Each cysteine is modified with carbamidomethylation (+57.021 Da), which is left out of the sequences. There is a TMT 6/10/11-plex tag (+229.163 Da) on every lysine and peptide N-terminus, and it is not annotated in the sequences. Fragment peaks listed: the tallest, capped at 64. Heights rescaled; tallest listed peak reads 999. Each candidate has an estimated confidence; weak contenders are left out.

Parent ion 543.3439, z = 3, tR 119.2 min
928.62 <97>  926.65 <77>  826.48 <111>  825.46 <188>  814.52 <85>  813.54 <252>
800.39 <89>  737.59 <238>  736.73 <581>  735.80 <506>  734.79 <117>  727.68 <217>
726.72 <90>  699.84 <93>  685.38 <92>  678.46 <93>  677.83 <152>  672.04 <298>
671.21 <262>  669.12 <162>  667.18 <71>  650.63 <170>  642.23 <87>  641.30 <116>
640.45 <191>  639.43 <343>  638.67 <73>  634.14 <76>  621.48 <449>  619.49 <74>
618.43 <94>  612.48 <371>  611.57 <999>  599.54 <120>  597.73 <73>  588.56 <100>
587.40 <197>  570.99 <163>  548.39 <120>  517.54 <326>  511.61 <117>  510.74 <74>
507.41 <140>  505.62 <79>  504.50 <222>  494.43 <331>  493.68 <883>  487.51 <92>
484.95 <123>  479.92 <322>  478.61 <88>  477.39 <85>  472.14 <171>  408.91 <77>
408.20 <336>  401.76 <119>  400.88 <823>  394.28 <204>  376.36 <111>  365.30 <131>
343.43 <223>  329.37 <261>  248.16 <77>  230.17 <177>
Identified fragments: b_7^2 at 621.48 | b_3^2 at 408.20 | b_1 at 329.37 | y_7 at 813.54 | b_9^2 at 727.68 | y_5 at 587.40 | y_8^2 at 472.14 | y_9^2 at 650.63 | b_6^2 at 570.99 | b_8-H2O^2 at 669.12 | b_8^2 at 677.83 | y_5 iso1 at 588.56 | y_7 iso1 at 814.52
Suggested sequence: VKEPEVTIVR
Assignment confidence: very strong, 99%
Modifications: only the fixed ones
Monoisotopic mass: 1627.0074 Da
Explained intensity: 20%
Cleavages seen: 8 of 9
Taxon: Mus musculus
Order taken from the database: P4-E5

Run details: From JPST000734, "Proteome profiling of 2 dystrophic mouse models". The origin of the sample is Mus musculus. Recorded for this sample: strain: C57BL/6 background; material: tibialis anterior muscle; health: mixed: healthy and Duchenne muscular dystrophy models; time: 16 weeks of age; multiplexed genotypes: wild type, mdx, mdx52 (3 mice each). Enzymatic digestion was performed using trypsin. Data were collected with CID fragmentation on Q Exactive. Fragments were measured at unit resolution, so match them within 0.5 m/z.